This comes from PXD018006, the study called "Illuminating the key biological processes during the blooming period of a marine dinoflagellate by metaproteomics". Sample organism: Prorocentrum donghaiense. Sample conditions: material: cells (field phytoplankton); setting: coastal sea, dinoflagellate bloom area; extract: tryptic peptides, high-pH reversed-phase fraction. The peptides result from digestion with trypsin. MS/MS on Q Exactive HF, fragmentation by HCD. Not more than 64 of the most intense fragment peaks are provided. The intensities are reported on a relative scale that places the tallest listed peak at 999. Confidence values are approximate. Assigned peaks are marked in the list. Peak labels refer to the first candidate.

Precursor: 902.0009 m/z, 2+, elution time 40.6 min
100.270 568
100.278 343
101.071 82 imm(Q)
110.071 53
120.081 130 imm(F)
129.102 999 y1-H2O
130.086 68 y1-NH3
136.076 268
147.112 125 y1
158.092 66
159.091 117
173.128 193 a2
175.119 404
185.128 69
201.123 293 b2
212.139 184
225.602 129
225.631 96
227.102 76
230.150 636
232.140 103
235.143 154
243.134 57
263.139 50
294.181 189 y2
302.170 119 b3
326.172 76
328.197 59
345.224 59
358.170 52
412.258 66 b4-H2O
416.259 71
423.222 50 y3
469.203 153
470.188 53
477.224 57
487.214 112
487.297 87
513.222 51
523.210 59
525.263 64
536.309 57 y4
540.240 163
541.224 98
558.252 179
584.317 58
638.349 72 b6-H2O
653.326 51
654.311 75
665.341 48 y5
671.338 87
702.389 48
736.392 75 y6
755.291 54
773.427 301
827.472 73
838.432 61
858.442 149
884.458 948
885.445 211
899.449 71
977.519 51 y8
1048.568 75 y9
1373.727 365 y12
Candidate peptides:
- SLTKPEVAQIAELEFK [firm, 99%]
Formula: C82H135N19O26
Calculated mass: 1801.9826 Da
Precursor mass error: +2.6 ppm
Intensity explained: 31%
Cleavages seen: 11 of 15
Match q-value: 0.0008
Order not fixed by the main ion series: S1-L2, P5-V7, Q9-I10